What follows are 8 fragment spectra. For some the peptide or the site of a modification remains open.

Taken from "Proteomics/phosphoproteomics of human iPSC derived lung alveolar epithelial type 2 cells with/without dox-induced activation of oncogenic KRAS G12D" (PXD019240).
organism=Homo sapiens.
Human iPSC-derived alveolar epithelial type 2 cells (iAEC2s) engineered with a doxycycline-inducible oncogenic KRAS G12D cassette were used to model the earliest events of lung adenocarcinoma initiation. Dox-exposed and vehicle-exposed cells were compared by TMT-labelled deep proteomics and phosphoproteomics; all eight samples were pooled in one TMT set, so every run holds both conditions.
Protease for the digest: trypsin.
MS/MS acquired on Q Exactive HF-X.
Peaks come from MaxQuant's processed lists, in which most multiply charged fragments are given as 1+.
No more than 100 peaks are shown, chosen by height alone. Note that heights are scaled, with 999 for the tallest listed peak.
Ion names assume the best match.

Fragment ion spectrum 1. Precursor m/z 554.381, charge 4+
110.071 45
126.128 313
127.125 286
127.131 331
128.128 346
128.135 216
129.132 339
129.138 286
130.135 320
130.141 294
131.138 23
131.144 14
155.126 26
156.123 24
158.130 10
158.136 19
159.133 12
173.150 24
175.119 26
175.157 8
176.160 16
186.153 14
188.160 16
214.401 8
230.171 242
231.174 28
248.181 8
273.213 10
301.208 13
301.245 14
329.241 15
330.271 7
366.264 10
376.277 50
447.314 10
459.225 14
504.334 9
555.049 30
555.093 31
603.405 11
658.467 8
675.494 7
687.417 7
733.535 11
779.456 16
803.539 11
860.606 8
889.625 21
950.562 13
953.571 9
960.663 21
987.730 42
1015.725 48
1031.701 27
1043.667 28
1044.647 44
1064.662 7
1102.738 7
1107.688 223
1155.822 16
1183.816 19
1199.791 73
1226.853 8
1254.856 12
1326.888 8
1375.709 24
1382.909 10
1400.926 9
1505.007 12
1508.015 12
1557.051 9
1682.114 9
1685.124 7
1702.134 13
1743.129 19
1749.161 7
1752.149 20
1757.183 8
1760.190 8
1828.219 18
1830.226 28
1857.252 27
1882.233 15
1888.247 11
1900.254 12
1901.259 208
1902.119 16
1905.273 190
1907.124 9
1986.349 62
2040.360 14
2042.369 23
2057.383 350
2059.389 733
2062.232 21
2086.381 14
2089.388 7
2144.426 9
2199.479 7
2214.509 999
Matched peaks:
ion	m/z
y1 +K(tmt)	376.277
y2 +K(tmt)	733.535
y4 +GV	889.625
y5 +A	960.663
y6 +A	1031.701
y7 +A	1102.738
y8 +P	1199.791
y9 +K(tmt)	1557.051
b1 +(tmt)-A	301.208
b2 +K(tmt)	658.467
b3 +K(tmt)	1015.725
b5 +PA	1183.816
b6 +A	1254.856
b8 +AG	1382.909
a1	273.213
a3	987.730
a5	1155.822
a6	1226.853
precursor	2214.509
intact tag	230.171
tag reporter	126.128
tag reporter	127.125
tag reporter	127.131
tag reporter	128.128
tag reporter	128.135
tag reporter	129.132
tag reporter	129.138
tag reporter	130.135
tag reporter	130.141
tag reporter	131.138
tag reporter	131.144
intact tag 13C	231.174
Candidate: (tmt)-AK(tmt)K(tmt)PAAAGVK(tmt)K(tmt)
P(correct): 90%
Alternative assignments: none
Calculated monoisotopic mass: 2213.4962 Da

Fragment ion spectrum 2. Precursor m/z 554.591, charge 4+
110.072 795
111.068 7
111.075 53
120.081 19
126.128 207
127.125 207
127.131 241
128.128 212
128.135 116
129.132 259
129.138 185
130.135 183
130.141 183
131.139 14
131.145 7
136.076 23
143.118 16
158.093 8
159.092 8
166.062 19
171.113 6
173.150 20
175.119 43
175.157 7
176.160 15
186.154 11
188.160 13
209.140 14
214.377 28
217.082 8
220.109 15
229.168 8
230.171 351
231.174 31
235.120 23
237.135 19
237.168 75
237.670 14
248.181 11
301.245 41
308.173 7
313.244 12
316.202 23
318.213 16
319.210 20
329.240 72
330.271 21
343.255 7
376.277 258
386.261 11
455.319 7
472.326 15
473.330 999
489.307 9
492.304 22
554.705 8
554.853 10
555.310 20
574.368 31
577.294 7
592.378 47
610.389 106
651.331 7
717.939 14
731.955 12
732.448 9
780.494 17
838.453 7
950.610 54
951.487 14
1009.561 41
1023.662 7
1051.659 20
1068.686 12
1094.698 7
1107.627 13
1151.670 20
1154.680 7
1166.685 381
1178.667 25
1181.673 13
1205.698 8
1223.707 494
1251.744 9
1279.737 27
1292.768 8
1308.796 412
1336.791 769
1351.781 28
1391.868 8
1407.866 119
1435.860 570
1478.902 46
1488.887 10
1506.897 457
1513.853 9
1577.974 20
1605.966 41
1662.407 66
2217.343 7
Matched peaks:
ion	m/z
y1 +K(tmt)	376.277
y2 +P	473.330
y2^2	237.168
y3 +H	610.389
y5 +AV	780.494
b1 +(tmt)-V	329.240
b2 +Y	492.304
b4 +TK(tmt)	950.610
b5 +T	1051.659
b6 +D	1166.685
b7 +G	1223.707
b8 +L	1336.791
b9 +V	1435.860
b10 +A	1506.897
b11 +V	1605.966
y2-H2O	455.319
y3-H2O	592.378
b7-H2O	1205.698
b10-H2O	1488.887
a1	301.245
a5	1023.662
a8	1308.796
a9	1407.866
a10	1478.902
a11	1577.974
internal GL-CO	143.118
internal GL	171.113
internal VH-CO	209.140
internal TD	217.082
internal HP	235.120
internal VH	237.135
internal AVH	308.173
imm. H	110.072
imm. Y	136.076
intact tag	230.171
tag reporter	126.128
tag reporter	127.125
tag reporter	127.131
tag reporter	128.128
tag reporter	128.135
tag reporter	129.132
tag reporter	129.138
tag reporter	130.135
tag reporter	130.141
tag reporter	131.139
tag reporter	131.145
imm. H 13C	111.075
intact tag 13C	231.174
y2^2 13C	237.670
Candidate: (tmt)-VYTK(tmt)TDGLVAVHPK(tmt)
P(correct): 99%
Alternative assignments: none
Calculated monoisotopic mass: 2214.3345 Da

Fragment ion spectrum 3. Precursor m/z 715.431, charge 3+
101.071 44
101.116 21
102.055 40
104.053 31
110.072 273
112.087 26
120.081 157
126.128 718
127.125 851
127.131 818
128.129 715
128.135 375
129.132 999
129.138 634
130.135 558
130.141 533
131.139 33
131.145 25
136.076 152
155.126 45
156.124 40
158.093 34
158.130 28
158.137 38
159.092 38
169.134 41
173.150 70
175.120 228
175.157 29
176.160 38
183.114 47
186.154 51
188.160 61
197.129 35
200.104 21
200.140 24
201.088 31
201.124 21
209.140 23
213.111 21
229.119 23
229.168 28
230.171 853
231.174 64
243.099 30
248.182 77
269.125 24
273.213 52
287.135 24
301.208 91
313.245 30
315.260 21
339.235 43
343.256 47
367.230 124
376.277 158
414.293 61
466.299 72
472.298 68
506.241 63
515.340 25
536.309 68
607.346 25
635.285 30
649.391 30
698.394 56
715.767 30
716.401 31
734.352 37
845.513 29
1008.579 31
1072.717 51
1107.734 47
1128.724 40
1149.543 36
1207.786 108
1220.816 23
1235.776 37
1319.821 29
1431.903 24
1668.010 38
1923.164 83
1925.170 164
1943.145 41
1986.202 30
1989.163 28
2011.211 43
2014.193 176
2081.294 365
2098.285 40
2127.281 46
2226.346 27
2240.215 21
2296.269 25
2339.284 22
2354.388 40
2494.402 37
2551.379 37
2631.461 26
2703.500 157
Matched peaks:
ion	m/z
y1 +K(tmt)	376.277
y2 +C(cam)	536.309
y3 +L	649.391
b1 +(tmt)-A	301.208
b2 +I	414.293
b3 +T	515.340
b6 +SLK(tmt)	1072.717
b7 +Y	1235.776
y5-CH4SO	845.513
y6-CH4SO	1008.579
b9-CH4SO	1431.903
a1	273.213
a7	1207.786
imm. M	104.053
imm. Y	136.076
intact tag	230.171
tag reporter	126.128
tag reporter	127.125
tag reporter	127.131
tag reporter	128.129
tag reporter	128.135
tag reporter	129.132
tag reporter	129.138
tag reporter	130.135
tag reporter	130.141
tag reporter	131.139
tag reporter	131.145
intact tag 13C	231.174
Candidate: (tmt)-AITSLK(tmt)YM(ox)LLC(cam)K(tmt)
P(correct): 90%
Alternative assignments: none
Calculated monoisotopic mass: 2143.2717 Da

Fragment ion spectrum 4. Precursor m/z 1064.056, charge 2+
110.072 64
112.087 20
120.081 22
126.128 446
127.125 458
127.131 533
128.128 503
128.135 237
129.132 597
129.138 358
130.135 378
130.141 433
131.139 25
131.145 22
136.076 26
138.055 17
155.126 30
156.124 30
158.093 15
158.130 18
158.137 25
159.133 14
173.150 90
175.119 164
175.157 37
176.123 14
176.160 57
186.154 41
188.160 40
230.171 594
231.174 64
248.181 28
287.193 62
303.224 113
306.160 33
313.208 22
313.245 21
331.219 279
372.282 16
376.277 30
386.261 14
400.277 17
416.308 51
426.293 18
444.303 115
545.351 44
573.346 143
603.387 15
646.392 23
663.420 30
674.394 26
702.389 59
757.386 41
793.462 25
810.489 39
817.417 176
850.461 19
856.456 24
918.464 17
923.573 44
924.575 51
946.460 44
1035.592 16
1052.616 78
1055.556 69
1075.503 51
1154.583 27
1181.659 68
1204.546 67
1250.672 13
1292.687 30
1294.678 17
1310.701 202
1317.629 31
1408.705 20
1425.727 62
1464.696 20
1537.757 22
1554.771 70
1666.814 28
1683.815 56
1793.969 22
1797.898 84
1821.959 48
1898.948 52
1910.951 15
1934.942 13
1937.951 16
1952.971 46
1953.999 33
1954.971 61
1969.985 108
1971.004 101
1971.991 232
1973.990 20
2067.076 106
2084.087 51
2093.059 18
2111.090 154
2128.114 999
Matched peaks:
ion	m/z
y1 +R	175.119
y2 +M	306.160
y3 +K(tmt)	663.420
y4 +F	810.489
y5 +L	923.573
y6 +E	1052.616
y7 +E	1181.659
y8 +E	1310.701
y9 +D	1425.727
y10 +E	1554.771
y11 +E	1683.815
b1 +(tmt)-T	331.219
b2 +L	444.303
b3 +E	573.346
b4 +E	702.389
b5 +D	817.417
b6 +E	946.460
b7 +E	1075.503
b8 +E	1204.546
b9 +L	1317.629
b10 +F	1464.696
b11 +K(tmt)	1821.959
y1-NH3	158.093
y3-NH3	646.392
y4-NH3	793.462
y6-NH3	1035.592
y8-H2O	1292.687
y9-NH3	1408.705
y10-NH3	1537.757
b2-H2O	426.293
a1	303.224
a2	416.308
a3	545.351
a4	674.394
a6	918.464
a11	1793.969
imm. R-NH3	112.087
imm. F	120.081
intact tag	230.171
tag reporter	126.128
tag reporter	127.125
tag reporter	127.131
tag reporter	128.128
tag reporter	128.135
tag reporter	129.132
tag reporter	129.138
tag reporter	130.135
tag reporter	130.141
tag reporter	131.139
tag reporter	131.145
y1 13C	176.123
intact tag 13C	231.174
y5 13C	924.575
Candidate: (tmt)-TLEEDEEELFK(tmt)MR
P(correct): 99%
Alternative assignments: none
Calculated monoisotopic mass: 2126.0971 Da

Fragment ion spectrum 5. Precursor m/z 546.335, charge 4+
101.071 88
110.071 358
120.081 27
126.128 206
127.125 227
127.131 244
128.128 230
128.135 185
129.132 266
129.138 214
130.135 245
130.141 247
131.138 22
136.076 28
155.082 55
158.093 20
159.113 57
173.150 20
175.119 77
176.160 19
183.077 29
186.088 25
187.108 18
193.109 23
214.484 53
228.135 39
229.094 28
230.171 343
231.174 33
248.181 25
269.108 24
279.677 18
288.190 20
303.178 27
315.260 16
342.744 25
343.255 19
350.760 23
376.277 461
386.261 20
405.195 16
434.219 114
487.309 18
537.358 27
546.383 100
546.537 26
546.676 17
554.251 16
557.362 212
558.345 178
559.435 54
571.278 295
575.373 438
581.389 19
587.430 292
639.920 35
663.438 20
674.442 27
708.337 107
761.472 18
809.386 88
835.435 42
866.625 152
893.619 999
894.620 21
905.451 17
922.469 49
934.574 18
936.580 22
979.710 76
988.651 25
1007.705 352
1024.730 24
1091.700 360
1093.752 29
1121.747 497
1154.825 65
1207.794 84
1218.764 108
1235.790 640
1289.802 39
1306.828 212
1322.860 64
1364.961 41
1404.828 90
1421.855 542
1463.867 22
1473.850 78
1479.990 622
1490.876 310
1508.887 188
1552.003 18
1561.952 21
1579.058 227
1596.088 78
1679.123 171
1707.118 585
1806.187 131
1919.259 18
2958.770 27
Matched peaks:
ion	m/z
y1 +K(tmt)	376.277
y3 +QA	575.373
y3^2	288.190
y4 +V	674.442
y5 +S	761.472
b1 +(tmt)-K(tmt)	587.430
b2^2 +P	342.744
b5 +PLL	1007.705
b6 +N	1121.747
b7 +N	1235.790
b8 +A	1306.828
b9 +D	1421.855
b10 +S	1508.887
y3-H2O	557.362
y3-NH3	558.345
y3-NH3^2	279.677
b7-NH3	1218.764
b8-NH3	1289.802
b9-NH3	1404.828
b10-H2O	1490.876
a1	559.435
a5	979.710
a6	1093.752
a7	1207.794
internal NA-CO	158.093
internal SV-CO	159.113
internal NA	186.088
internal SV	187.108
internal LN	228.135
internal NN	229.094
imm. Q	101.071
intact tag	230.171
tag reporter	126.128
tag reporter	127.125
tag reporter	127.131
tag reporter	128.128
tag reporter	128.135
tag reporter	129.132
tag reporter	129.138
tag reporter	130.135
tag reporter	130.141
tag reporter	131.138
intact tag 13C	231.174
Candidate: (tmt)-K(tmt)PPLLNNADSVQAK(tmt)
P(correct): 99%
Alternative assignments: none
Calculated monoisotopic mass: 2181.3090 Da

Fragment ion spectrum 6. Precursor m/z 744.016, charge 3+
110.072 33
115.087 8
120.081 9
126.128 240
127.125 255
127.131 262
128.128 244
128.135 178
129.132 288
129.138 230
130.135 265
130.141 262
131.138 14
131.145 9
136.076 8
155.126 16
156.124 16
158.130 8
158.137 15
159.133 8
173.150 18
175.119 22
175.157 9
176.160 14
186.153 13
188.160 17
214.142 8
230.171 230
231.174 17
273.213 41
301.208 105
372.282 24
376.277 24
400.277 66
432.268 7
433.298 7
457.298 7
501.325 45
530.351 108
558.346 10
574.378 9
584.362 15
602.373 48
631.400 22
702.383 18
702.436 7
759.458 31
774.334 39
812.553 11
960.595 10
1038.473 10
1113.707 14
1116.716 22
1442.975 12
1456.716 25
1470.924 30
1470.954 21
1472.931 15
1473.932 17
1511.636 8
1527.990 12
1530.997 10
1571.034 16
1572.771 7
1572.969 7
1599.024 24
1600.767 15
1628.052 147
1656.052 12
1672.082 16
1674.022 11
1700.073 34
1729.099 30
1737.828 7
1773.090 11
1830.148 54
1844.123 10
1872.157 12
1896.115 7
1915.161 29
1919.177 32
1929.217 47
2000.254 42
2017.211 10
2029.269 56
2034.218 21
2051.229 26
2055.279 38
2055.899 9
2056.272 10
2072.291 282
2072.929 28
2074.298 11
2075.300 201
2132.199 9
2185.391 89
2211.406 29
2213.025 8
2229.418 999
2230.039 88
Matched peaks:
ion	m/z
y1 +R	175.119
y7	774.334
y13	1511.636
b2 +(tmt)-TT	432.268
b10	1456.716
b12 +GS	1600.767
b13 +H	1737.828
b16 +SC(cam)A	2055.899
b4-NH3	702.383
a12	1572.771
precursor	2230.039
imm. H	110.072
imm. F	120.081
imm. Y	136.076
intact tag	230.171
tag reporter	126.128
tag reporter	127.125
tag reporter	127.131
tag reporter	128.128
tag reporter	128.135
tag reporter	129.132
tag reporter	129.138
tag reporter	130.135
tag reporter	130.141
tag reporter	131.138
tag reporter	131.145
intact tag 13C	231.174
Candidate: (tmt)-TTMRPQSFYDGSHSC(cam)AR
P(correct): 60%
Alternative assignments: something unlisted [40%]

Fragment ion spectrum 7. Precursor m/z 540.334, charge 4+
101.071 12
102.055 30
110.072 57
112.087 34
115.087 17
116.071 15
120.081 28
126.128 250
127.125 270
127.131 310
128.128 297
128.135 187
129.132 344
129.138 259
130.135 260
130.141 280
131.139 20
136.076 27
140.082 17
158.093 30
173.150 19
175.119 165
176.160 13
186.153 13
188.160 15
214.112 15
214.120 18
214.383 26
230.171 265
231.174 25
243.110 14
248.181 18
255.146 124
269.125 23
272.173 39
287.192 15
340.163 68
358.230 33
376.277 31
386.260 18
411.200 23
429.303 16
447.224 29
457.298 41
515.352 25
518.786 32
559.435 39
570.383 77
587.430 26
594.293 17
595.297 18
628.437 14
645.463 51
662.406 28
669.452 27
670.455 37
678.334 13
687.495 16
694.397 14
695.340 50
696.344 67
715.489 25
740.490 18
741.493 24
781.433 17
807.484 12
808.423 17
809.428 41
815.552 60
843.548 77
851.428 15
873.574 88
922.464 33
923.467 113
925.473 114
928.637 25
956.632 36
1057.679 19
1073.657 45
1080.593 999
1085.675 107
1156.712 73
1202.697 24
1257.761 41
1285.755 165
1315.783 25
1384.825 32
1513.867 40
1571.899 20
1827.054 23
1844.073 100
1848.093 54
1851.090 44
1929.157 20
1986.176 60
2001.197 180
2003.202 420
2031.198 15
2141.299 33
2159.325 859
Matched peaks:
ion	m/z
y1 +R	175.119
y3 +LK(tmt)	645.463
y5 +VE	873.574
y7 +AE	1073.657
y8 +E	1202.697
y9 +L	1315.783
y11 +QQ	1571.899
b1 +(tmt)-K(tmt)	587.430
b2 +Q	715.489
b3 +Q	843.548
b4 +L	956.632
b5 +E	1085.675
b6 +A	1156.712
b7 +E	1285.755
b8 +V	1384.825
b9 +E	1513.867
y1-NH3	158.093
y2-NH3	515.352
y3-NH3	628.437
a1	559.435
a2	687.495
a3	815.552
a4	928.637
a5	1057.679
a7	1257.761
imm. Q	101.071
imm. E	102.055
imm. R-NH3	112.087
intact tag	230.171
tag reporter	126.128
tag reporter	127.125
tag reporter	127.131
tag reporter	128.128
tag reporter	128.135
tag reporter	129.132
tag reporter	129.138
tag reporter	130.135
tag reporter	130.141
tag reporter	131.139
intact tag 13C	231.174
Candidate: (tmt)-K(tmt)QQLEAEVELK(tmt)R
P(correct): 99%
Alternative assignments: none
Calculated monoisotopic mass: 2157.3090 Da

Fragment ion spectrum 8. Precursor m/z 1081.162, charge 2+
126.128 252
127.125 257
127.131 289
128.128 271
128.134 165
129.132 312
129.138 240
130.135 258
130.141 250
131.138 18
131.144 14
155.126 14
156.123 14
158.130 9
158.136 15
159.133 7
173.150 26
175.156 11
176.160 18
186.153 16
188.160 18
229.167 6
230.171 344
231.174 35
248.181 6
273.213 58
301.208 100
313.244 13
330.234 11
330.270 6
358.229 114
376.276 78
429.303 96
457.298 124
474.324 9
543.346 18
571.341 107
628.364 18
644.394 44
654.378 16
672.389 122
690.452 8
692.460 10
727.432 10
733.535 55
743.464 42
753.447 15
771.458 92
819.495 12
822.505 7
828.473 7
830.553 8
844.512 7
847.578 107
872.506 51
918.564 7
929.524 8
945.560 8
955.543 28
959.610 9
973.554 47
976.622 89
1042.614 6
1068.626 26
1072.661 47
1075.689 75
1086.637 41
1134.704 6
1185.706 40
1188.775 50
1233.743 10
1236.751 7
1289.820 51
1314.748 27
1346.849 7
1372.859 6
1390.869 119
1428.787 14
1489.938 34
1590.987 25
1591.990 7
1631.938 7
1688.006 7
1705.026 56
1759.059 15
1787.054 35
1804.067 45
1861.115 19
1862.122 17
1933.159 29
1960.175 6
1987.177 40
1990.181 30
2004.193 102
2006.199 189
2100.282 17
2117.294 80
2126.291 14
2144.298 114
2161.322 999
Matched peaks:
ion	m/z
y1 +K(tmt)	376.276
y2 +K(tmt)	733.535
y3 +N	847.578
y4 +E	976.622
y5 +V	1075.689
y6 +L	1188.775
y7 +T	1289.820
y8 +T	1390.869
y9 +V	1489.938
y10 +T	1590.987
y11 +N	1705.026
y13 +GV	1861.115
b1 +(tmt)-A	301.208
b2 +G	358.229
b3 +V	457.298
b4 +N	571.341
b5 +T	672.389
b6 +V	771.458
b7 +T	872.506
b8 +T	973.554
b9 +L	1086.637
b10 +V	1185.706
b11 +E	1314.748
b12 +N	1428.787
y3-NH3	830.553
y8-H2O	1372.859
y11-NH3	1688.006
y11-NH3^2	844.512
b5-H2O	654.378
b6-H2O	753.447
b8-H2O	955.543
b9-H2O	1068.626
a1	273.213
a2	330.234
a3	429.303
a4	543.346
a5	644.394
a6	743.464
a8	945.560
precursor	2161.322
intact tag	230.171
tag reporter	126.128
tag reporter	127.125
tag reporter	127.131
tag reporter	128.128
tag reporter	128.134
tag reporter	129.132
tag reporter	129.138
tag reporter	130.135
tag reporter	130.141
tag reporter	131.138
tag reporter	131.144
intact tag 13C	231.174
y10 13C	1591.990
y13 13C	1862.122
Candidate: (tmt)-AGVNTVTTLVENK(tmt)K(tmt)
P(correct): 99%
Alternative assignments: none
Calculated monoisotopic mass: 2160.3087 Da